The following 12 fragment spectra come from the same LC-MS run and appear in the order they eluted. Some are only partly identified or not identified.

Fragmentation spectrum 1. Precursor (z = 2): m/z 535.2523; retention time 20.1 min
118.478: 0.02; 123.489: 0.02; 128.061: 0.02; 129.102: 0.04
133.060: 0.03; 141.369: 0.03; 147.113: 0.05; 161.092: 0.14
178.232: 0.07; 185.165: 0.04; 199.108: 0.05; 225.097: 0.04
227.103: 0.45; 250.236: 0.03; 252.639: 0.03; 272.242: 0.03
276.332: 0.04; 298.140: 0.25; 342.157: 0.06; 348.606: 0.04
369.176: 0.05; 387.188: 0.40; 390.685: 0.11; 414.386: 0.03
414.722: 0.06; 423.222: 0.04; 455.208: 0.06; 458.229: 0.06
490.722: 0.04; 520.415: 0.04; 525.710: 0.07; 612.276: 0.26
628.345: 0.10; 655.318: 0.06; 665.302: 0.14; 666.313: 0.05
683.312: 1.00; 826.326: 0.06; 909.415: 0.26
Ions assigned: 161.092 y2, 199.108 int. PE-CO, 225.097 b2, 227.103 int. PE, 298.140 int. APE, 342.157 b8++, 369.176 y4-H2O, 387.188 y4, 390.685 b9++, 455.208 b10++, 458.229 y5, 490.722 b11++, 612.276 b7, 655.318 a8, 665.302 b8-H2O, 683.312 b8, 909.415 b10
Best match: HSGTSAAAPEAA (0.99)
Molecular formula: C43H68N14O18
Protein: Neuroendocrine convertase 2 (Pcsk2, P21661)
Specificity: one end was not made by the enzyme
Order taken from the database: H1-S2, G3-A7

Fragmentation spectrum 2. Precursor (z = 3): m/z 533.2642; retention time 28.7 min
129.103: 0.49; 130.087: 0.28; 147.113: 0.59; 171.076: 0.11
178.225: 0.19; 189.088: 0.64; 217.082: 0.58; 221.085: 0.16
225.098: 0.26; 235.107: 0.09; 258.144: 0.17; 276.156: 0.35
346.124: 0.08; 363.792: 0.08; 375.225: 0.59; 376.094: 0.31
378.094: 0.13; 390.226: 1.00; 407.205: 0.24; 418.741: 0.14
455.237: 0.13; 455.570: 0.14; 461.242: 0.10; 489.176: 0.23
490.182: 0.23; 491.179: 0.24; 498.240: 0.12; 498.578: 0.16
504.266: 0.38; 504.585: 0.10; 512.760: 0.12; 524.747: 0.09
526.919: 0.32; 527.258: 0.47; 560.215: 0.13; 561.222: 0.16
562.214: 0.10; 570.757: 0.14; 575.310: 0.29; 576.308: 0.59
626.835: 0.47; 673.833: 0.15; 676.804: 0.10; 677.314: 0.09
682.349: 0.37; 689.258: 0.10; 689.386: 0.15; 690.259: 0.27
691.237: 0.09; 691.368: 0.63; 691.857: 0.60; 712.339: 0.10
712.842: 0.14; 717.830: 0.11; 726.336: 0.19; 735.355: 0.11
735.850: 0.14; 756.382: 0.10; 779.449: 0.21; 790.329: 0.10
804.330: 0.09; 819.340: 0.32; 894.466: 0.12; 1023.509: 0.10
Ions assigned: 129.103 y1-H2O, 130.087 y1-NH3, 147.113 y1, 189.088 a2, 217.082 b2, 346.124 b3, 390.226 y6++, 461.242 y11+++, 527.258 parent-H2O+++, 576.308 y9++, 626.835 y10++, 676.804 b11++, 682.349 y11-H2O++, 717.830 b12-NH3++, 726.336 b12++, 779.449 y6, 819.340 b7, 894.466 y7, 1023.509 y8
Best match: SEETKEN(deam)ERFTVK (0.99)
Molecular formula: C67H108N18O27
Protein: Complement C3 (C3, Q2UVX4)
Order taken from the database: S1-E2, E8-T11

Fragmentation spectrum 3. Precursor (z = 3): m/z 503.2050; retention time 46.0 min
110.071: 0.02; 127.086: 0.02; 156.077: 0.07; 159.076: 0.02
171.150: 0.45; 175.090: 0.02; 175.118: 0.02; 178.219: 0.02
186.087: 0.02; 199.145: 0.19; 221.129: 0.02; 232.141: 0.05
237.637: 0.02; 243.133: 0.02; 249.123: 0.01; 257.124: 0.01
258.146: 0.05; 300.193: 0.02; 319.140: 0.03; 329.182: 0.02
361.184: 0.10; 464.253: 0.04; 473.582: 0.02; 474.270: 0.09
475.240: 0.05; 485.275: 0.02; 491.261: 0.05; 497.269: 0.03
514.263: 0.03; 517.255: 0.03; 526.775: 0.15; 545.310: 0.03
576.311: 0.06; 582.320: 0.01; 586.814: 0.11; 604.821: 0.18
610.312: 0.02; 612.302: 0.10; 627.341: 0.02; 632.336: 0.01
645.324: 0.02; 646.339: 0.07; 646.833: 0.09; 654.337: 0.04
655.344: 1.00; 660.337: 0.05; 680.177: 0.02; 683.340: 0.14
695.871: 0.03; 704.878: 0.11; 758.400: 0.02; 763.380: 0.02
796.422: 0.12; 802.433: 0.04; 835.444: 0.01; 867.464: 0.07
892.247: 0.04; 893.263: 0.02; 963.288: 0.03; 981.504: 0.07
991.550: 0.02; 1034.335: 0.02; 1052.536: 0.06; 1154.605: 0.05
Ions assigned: 175.118 y1, 232.141 y2, 237.637 y4++, 361.184 y3, 474.270 y4, 545.310 y5, 680.177 b6, 892.247 b8, 963.288 b9, 1034.335 b10
Best match: LGEDPDPDAAIEGR with an iron(III) ion in place of three protons (+52.911 Da) (unlocalised) (0.40)

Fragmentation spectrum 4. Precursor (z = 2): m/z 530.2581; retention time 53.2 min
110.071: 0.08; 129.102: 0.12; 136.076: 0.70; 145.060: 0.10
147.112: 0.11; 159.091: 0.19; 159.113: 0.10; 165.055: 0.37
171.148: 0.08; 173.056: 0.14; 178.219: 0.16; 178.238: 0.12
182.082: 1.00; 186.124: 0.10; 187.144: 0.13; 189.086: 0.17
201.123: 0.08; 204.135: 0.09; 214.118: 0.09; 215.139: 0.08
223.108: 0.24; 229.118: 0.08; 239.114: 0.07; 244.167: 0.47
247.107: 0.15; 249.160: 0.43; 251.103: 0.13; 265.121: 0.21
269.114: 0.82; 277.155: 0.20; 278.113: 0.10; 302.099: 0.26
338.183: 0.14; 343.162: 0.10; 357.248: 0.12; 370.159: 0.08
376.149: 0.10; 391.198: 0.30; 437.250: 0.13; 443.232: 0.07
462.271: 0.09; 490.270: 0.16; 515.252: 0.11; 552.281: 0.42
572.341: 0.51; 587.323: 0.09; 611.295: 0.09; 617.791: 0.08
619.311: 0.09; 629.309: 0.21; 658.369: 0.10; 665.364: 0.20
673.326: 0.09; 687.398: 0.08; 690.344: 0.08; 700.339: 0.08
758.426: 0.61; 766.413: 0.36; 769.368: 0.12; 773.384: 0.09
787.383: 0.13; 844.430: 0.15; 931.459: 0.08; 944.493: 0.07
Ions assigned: 136.076 Y immonium, 182.082 y1, 249.160 a2, 251.103 y2-H2O, 269.114 y2, 277.155 b2, 343.162 int. NVE, 370.159 y3, 391.198 b3, 462.271 a4, 490.270 b4, 619.311 b5, 673.326 b6-NH3, 690.344 b6, 773.384 b7-H2O
Best match: LYNVEATSY (0.90)
Molecular formula: C48H70N10O17
Specificity: one end was not made by the enzyme
Order taken from the database: L1-Y2

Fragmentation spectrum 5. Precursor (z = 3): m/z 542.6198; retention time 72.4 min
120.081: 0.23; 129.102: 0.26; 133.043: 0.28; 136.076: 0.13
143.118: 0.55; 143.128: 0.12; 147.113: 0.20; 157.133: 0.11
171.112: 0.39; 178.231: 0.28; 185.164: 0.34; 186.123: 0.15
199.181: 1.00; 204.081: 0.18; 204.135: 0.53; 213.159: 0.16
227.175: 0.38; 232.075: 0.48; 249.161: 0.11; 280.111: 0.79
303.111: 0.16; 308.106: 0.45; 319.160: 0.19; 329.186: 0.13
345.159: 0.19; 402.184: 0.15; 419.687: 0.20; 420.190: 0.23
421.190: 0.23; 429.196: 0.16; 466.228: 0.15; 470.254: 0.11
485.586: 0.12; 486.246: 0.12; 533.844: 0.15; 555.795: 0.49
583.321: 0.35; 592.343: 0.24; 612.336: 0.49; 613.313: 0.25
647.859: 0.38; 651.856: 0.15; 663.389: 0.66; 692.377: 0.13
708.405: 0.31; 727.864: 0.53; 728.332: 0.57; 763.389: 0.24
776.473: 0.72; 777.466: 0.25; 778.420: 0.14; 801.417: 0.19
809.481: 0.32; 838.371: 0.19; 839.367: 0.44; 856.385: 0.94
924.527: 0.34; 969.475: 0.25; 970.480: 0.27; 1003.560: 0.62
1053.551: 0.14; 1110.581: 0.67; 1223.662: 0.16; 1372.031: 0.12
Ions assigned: 129.102 y1-H2O, 133.043 C(cam) immonium, 143.118 a2, 147.113 y1, 171.112 b2, 186.123 y2-H2O, 204.135 y2, 303.111 int. AC(cam)A, 345.159 int. C(cam)AL, 402.184 b4, 429.196 int. LGEE, 485.586 y13+++, 555.795 y10++, 583.321 y5, 612.336 y11++, 647.859 y12++, 727.864 y13++, 763.389 y14++, 777.466 y7-H2O, 924.527 y8, 1053.551 y9, 1110.581 y10, 1223.662 y11
Best match: VAC(cam)ALGEELVHLEGK as its M+1 isotope (0.99)
Molecular formula: C70H117N19O23S
Protein: Extracellular matrix organizing protein FRAS1 (Fras1, Q80T14)
Order taken from the database: E8-V10, H11-E13

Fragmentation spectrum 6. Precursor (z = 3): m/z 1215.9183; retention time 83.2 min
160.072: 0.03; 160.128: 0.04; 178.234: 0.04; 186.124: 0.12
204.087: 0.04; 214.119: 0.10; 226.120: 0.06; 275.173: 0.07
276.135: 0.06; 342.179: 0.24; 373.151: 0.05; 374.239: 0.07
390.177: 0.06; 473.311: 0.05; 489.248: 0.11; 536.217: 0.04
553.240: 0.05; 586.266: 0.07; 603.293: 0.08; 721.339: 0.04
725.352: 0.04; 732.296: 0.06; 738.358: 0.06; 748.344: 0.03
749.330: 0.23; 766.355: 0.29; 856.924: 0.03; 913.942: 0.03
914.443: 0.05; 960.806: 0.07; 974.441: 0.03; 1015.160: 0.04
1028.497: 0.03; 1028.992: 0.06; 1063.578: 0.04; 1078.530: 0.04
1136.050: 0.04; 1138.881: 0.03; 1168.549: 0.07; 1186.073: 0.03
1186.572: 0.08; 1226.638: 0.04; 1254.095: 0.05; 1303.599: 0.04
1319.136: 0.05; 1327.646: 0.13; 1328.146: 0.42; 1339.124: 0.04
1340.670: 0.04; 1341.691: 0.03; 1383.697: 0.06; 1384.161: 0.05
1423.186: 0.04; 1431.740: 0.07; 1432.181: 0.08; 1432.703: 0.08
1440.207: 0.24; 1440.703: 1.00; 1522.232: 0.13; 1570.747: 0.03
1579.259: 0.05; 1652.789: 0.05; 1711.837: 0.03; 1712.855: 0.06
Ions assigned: 186.124 a2, 214.119 b2, 226.120 int. PQ, 275.173 y3, 276.135 int. QF, 342.179 b3, 374.239 y4, 390.177 int. QFN, 473.311 y5, 489.248 b4, 553.240 int. QFNY, 586.266 b5-NH3, 603.293 b5, 738.358 a6, 748.344 b6-H2O, 749.330 b6-NH3, 766.355 b6, 974.441 b8-NH3, 1063.578 y11, 1226.638 y12, 1319.136 y25-H2O++, 1328.146 y25++, 1432.181 y27-NH3++, 1440.703 y27++, 1522.232 y28++, 1570.747 y29-NH3++, 1579.259 y29++, 1652.789 y30++
Best match: NVQFNYPQASVTDVTQNNFHN(deam)YFGGSEIVVAGK (0.30); alternatively NVQFNYPQASVTDVTQNN(deam)FHNYFGGSEIVVAGK (0.25); alternatively NVQFNYPQASVTDVTQN(deam)NFHNYFGGSEIVVAGK (0.20); alternatively NVQFNYPQASVTDVTQ(deam)NNFHNYFGGSEIVVAGK (0.05)
Protein: Inter-alpha-trypsin inhibitor heavy chain H2 (Itih2, Q61703)

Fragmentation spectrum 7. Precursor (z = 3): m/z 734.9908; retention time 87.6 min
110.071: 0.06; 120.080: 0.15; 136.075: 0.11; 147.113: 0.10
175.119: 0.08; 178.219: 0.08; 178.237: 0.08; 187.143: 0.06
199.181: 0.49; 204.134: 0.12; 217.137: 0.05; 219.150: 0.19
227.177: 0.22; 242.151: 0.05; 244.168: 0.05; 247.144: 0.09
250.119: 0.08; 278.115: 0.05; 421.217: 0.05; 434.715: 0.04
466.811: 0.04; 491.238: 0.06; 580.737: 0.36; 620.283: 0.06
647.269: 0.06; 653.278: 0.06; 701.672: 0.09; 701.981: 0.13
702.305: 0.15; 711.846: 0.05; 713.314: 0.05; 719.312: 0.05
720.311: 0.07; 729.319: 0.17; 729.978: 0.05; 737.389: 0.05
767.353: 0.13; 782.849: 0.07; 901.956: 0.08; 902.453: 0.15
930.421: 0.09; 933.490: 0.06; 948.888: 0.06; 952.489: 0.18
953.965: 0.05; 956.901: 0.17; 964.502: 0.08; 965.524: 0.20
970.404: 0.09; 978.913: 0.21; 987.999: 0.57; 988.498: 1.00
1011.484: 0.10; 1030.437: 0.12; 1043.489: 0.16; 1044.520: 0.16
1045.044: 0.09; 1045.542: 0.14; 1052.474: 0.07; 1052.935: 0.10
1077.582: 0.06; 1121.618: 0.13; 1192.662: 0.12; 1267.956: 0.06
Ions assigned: 120.080 F immonium, 136.075 Y immonium, 175.119 y1, 219.150 a2, 247.144 b2, 491.238 y4, 620.283 y5, 647.269 y10++, 729.319 parent-NH3+++, 767.353 y6, 782.849 y13++, 930.421 y7, 970.404 y16-NH3++, 978.913 y16++, 1043.489 y8
Best match: VFNDYTAVPDLYFENAMR + a calcium ion in place of two protons (+37.947 Da) (site open) (0.90)
Protein: Endothelin-converting enzyme 1 (Ece1, Q4PZA2)

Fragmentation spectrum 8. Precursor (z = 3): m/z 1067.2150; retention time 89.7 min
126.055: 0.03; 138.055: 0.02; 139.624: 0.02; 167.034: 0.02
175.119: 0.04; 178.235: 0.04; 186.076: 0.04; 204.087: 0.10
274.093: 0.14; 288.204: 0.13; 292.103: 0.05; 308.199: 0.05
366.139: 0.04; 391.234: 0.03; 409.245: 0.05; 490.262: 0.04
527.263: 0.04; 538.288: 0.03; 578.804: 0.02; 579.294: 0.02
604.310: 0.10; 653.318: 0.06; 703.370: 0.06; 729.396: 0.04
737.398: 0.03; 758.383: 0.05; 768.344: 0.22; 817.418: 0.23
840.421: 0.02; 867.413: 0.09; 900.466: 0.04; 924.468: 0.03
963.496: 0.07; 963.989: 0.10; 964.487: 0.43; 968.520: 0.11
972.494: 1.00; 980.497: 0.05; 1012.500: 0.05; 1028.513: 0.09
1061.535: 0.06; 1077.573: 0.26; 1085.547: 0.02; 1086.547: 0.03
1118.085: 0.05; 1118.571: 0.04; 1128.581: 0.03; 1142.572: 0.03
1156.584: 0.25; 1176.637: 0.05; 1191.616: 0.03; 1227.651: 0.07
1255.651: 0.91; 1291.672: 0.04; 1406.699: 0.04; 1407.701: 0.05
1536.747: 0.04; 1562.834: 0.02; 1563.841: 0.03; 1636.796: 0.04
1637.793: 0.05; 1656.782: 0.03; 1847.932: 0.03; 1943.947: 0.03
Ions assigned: 175.119 y1, 288.204 y2, 308.199 int. PPL, 409.245 int. PPLT, 490.262 y4, 527.263 b4, 538.288 int. PPLTE, 578.804 b10++, 604.310 y5, 653.318 int. PPLTED, 703.370 y6, 737.398 b6, 817.418 y7, 900.466 b7, 963.496 y17-H2O++, 963.989 y17-NH3++, 964.487 y8, 972.494 y17++, 1028.513 b8, 1061.535 b19++, 1077.573 y9, 1085.547 b9, 1086.547 b9 isotope, 1118.085 b20++, 1128.581 a10, 1156.584 b10, 1176.637 y10, 1191.616 b21++, 1227.651 a11, 1255.651 b11, 1291.672 y11, 1406.699 y12, 1407.701 y12 isotope, 1562.834 b14, 1563.841 b14 isotope, 1636.796 y14, 1637.793 y14 isotope, 1943.947 y17
Best match: LFEHPLYQGAVPPLTEDDVLFNVNSDIR as its M+1 isotope (0.99)
Molecular formula: C146H220N36O45
Protein: Extracellular serine/threonine protein kinase FAM20C (Fam20c, Q5MJS3)
Order taken from the database: L1-H4, P5-L6, P12-L14, T15-E16, S25-D26

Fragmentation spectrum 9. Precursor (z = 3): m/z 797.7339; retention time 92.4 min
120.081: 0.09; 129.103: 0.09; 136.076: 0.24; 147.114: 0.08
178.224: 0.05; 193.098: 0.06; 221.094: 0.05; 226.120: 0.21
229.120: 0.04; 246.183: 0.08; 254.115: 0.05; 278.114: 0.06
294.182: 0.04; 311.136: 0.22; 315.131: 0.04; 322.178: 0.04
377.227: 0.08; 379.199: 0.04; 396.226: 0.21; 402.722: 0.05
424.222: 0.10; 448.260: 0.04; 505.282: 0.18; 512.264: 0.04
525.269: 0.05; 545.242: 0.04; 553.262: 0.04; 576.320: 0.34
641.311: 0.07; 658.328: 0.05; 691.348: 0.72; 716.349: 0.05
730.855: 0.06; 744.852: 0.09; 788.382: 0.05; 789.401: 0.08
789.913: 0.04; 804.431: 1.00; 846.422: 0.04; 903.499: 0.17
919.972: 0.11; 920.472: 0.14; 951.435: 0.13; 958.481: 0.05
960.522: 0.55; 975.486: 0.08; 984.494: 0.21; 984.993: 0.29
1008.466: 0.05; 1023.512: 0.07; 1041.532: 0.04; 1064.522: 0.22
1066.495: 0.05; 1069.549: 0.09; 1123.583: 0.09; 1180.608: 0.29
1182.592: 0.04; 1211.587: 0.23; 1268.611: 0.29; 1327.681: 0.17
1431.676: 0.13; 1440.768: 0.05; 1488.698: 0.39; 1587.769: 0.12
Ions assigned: 120.081 F immonium, 129.103 y1-H2O, 136.076 Y immonium, 147.114 y1, 193.098 int. GY-CO, 221.094 int. GY, 226.120 a3, 229.120 int. LD, 246.183 y2, 254.115 b3, 278.114 int. GYG, 311.136 b4, 315.131 int. DAGA, 377.227 y3, 396.226 a5, 402.722 y8++, 424.222 b5, 448.260 y4, 505.282 y5, 512.264 int. FNHL, 525.269 a6, 553.262 b6, 576.320 y6, 691.348 y7, 716.349 b13++, 744.852 b14++, 804.431 y8, 903.499 y9, 919.972 y17++, 920.472 y17++ isotope, 951.435 b9, 960.522 y10, 975.486 y18-H2O++, 984.494 y18++, 984.993 y18++ isotope, 1064.522 b10, 1069.549 y20++, 1123.583 y11, 1180.608 y12, 1211.587 b11, 1268.611 b12, 1327.681 y13, 1431.676 b13, 1440.768 y14, 1488.698 b14, 1587.769 b15
Best match: N(-nh3)GVGLEFNHLFGYGVLDAGAMVK (0.70)

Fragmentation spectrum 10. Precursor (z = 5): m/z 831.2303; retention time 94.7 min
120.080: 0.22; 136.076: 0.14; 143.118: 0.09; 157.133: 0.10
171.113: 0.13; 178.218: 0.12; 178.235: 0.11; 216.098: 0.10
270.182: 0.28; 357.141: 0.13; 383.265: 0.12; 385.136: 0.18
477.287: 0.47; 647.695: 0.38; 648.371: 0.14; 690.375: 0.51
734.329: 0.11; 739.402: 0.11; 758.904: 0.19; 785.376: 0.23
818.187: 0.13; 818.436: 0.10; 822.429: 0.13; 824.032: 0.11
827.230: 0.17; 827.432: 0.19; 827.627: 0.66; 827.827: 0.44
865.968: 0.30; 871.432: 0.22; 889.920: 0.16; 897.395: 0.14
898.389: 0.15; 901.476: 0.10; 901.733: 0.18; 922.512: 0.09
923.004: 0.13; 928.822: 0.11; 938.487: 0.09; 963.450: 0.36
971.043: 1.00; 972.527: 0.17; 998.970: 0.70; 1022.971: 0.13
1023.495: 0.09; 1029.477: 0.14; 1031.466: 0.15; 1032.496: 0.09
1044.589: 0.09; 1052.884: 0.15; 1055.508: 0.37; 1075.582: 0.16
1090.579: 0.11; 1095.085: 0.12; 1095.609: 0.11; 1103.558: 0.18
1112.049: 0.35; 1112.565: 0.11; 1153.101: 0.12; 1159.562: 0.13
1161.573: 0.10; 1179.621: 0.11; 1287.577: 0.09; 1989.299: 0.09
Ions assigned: 120.080 F immonium, 216.098 b2, 385.136 b4-NH3, 477.287 y8++, 647.695 y17+++, 690.375 y12++, 758.904 y13++, 827.230 parent-H2O^5, 827.432 parent-H2O^5 isotope, 827.627 parent-H2O^5 2nd isotope, 827.827 parent-H2O^5 3rd isotope, 865.968 y15++, 922.512 y16++, 971.043 y17++
Best match: QSDAFSFVLSDGLHEVTQTFPITIHPVDDARPLVQNR as its M+2 isotope (0.90)
Molecular formula: C185H285N51O58
Protein: Extracellular matrix organizing protein FRAS1 (Fras1, Q80T14)
Order taken from the database: Q1-S2, D3-F20, T23-I24, P26-D29, A30-R37

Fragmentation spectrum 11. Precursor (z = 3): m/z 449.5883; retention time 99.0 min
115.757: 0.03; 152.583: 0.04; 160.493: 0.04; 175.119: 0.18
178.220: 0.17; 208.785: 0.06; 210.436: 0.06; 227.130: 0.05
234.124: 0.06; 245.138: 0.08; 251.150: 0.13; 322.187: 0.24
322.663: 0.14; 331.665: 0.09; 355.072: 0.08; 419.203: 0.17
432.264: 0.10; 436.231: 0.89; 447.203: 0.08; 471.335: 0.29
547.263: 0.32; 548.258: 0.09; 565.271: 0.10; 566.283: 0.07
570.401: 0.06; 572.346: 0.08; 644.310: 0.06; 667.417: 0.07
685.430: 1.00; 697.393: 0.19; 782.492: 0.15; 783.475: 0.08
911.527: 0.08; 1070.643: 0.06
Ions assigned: 175.119 y1, 322.187 y2, 322.663 y6-H2O++, 331.665 y6++, 419.203 y4-NH3, 436.231 y4, 547.263 y5-H2O, 565.271 y5, 644.310 y6-H2O, 667.417 b6-H2O, 685.430 b6, 782.492 b7, 911.527 b8
Best match: STVIRKPEGGFR (0.60)

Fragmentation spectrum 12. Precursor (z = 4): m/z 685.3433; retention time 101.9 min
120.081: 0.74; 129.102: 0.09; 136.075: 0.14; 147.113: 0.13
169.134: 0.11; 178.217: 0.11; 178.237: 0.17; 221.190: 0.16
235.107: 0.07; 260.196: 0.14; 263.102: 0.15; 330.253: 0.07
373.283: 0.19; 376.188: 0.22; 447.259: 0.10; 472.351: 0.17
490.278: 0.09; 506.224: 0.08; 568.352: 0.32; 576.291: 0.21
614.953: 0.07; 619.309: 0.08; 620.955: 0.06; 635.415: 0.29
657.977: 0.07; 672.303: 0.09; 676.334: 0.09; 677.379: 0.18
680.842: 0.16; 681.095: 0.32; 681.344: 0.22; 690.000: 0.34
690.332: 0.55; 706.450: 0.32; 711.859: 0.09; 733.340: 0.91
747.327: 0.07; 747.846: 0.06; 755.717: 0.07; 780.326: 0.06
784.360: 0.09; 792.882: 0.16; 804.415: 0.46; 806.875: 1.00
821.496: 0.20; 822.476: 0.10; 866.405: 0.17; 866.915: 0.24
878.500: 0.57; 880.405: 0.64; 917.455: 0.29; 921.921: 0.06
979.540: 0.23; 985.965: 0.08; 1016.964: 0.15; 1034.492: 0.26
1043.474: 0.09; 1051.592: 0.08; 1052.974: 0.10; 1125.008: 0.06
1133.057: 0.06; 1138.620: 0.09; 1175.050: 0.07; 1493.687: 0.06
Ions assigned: 120.081 F immonium, 129.102 y1-H2O, 136.075 Y immonium, 147.113 y1, 235.107 a2, 260.196 y2, 263.102 b2, 373.283 y3, 376.188 b3, 447.259 int. AYVI, 472.351 y4, 490.278 y9++, 635.415 y5, 680.842 parent-H2O++++, 681.095 parent-NH3++++, 681.344 parent-NH3++++ isotope, 706.450 y6, 733.340 y13-H2O++, 878.500 y8, 979.540 b9, 985.965 y17++, 1034.492 y18++
Best match: FDLVPVPPNLYGDFFTGDAYVILK and a calcium ion in place of two protons (+37.947 Da), position not fixed by the fragments (0.90)

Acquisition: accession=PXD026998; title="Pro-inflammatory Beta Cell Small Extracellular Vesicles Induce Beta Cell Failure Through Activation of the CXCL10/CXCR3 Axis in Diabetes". Sample from Mus musculus. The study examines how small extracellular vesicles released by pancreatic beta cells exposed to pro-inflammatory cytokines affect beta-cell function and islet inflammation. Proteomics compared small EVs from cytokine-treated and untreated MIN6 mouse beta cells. Recorded for this sample: strain: MIN6; material: small extracellular vesicles from beta cells. Protease used: trypsin. Mass spectrometer: Orbitrap Fusion Lumos. Fragmentation method: HCD.